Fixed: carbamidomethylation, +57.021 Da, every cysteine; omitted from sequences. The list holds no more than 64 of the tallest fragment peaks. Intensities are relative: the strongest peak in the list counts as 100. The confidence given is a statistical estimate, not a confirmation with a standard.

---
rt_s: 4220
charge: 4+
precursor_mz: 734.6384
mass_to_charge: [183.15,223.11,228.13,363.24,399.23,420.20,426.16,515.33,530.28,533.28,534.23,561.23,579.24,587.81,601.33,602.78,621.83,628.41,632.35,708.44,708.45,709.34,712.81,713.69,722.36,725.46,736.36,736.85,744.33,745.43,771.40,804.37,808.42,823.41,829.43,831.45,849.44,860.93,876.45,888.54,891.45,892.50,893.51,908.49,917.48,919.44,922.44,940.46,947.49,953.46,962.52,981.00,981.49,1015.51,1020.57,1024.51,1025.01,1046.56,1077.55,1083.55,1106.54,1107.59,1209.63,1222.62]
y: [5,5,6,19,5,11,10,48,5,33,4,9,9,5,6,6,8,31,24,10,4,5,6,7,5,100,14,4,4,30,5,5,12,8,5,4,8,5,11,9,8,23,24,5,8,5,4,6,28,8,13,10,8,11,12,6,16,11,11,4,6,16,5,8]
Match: VSPDHVTLLDPASKEELESYPLGAIVR
Chance of being right: 0.90
Alternative assignments: nothing close
Mods: none; Calculated monoisotopic mass: 2934.5339 Da; Precursor mass error: -3.2 ppm; Intensity explained: 38%; Cleavages seen: 10 of 26; Species: Homo sapiens; Neutral mass: 2934.524 Da
Fragment ions:
ion	m/z
y7++	363.24
y5	515.33
b11++	587.81
y6	628.41
y7-NH3	708.44
y7	725.46
b7	736.36
b8	849.44
y8	888.54
b9	962.52
b18++	981.00
b19-H2O++	1015.51
b19++	1024.51
b10	1077.55

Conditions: Origin (species): Homo sapiens. Recorded for this sample: material: esophagogastric junction tissue. The digest was prepared with trypsin. Instrument | autoflex.